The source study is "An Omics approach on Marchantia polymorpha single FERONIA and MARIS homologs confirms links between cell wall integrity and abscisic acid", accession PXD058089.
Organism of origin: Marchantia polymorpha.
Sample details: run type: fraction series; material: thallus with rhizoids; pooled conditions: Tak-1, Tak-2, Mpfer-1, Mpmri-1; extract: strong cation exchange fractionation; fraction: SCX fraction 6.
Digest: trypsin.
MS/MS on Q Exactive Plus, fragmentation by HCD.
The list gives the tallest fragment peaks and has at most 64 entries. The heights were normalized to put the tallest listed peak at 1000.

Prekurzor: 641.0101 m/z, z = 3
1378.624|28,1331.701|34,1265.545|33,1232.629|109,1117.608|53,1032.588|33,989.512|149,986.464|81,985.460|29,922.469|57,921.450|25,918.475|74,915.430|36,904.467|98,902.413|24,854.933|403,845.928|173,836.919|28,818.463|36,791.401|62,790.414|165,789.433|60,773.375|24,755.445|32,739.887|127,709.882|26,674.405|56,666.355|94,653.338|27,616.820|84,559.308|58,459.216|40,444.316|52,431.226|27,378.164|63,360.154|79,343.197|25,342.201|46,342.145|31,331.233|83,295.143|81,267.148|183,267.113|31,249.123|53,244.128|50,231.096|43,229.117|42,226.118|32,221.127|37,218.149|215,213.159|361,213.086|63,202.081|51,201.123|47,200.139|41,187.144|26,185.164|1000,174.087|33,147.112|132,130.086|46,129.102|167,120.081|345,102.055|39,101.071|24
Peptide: LVETFVDKAEDTELIAK
Assignment confidence: confident
Next best: nothing close
Chemical formula: C86H141N19O30
Bonds covered: 15 of 16
Observed mass: 1920.008 Da
Peak identities: 102.055 is Imm-E, 120.081 is Imm-F, 129.102 is y1-H2O, 130.086 is y1-NH3, 147.112 is y1, 185.164 is a2, 200.139 is y2-H2O, 201.123 is y2-NH3, 213.086 is int. ET-H2O, 213.159 is b2, 218.149 is y2, 221.127 is int. TF-CO, 229.117 is int. VE, 231.096 is int. ET, 244.128 is int. DK, 249.123 is int. TF, 331.233 is y3, 342.201 is b3, 343.197 is int. VDK, 360.154 is int. ETF-H2O, 378.164 is int. ETF, 444.316 is y4, 559.308 is y10²⁺, 616.820 is y11²⁺, 666.355 is y12²⁺, 674.405 is y6, 739.887 is y13²⁺, 789.433 is y7, 790.414 is y14²⁺, 845.928 is y15-H2O²⁺, 854.933 is y15²⁺, 904.467 is y16²⁺, 918.475 is y8, 989.512 is y9, 1117.608 is y10, 1232.629 is y11, 1331.701 is y12